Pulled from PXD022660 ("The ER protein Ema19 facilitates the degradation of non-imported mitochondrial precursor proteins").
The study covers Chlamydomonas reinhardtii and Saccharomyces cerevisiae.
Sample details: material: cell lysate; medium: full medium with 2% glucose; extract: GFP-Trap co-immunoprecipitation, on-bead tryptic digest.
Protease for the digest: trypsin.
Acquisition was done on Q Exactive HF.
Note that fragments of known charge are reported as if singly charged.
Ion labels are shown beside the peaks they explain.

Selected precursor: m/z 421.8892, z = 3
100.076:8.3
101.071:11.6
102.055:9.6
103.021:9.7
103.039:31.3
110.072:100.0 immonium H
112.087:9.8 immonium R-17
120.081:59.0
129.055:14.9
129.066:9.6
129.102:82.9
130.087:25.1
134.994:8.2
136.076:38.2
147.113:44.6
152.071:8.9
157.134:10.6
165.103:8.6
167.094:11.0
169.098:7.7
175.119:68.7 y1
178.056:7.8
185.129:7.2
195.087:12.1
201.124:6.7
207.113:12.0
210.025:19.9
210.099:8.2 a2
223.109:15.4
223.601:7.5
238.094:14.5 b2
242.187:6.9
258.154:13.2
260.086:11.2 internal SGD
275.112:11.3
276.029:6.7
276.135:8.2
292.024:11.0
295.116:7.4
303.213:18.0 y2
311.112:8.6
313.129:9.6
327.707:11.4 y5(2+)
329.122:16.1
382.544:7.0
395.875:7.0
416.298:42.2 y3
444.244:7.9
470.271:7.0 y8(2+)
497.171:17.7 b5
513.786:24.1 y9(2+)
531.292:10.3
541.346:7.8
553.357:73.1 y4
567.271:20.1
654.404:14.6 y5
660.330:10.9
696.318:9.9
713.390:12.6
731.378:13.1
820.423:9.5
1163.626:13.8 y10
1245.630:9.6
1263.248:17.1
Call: (+43.01)-GHSGDLTHLKR
Conf.: 0.80
Observed mass: 1262.646 Da